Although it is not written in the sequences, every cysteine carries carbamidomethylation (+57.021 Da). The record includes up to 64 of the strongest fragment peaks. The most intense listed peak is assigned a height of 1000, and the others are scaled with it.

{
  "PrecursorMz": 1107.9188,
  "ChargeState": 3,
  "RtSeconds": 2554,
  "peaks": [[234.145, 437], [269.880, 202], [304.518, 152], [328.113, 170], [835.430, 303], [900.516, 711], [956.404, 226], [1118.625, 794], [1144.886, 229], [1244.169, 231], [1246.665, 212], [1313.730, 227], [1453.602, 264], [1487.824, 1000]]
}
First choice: LGVEAEVHGIIGATENMIGPAAYKPDDILISK
Match probability: 60%
Fragment annotation: 234.145 is y2, 328.113 is internal-PDD, 835.430 is b8, 900.516 is y8, 1118.625 is b11, 1244.169 is y24(2+), 1246.665 is b13, 1487.824 is y14

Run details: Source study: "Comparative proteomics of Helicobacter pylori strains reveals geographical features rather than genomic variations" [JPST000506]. Recorded for this sample: organism: Helicobacter pylori. Digestion of the proteins employed trypsin.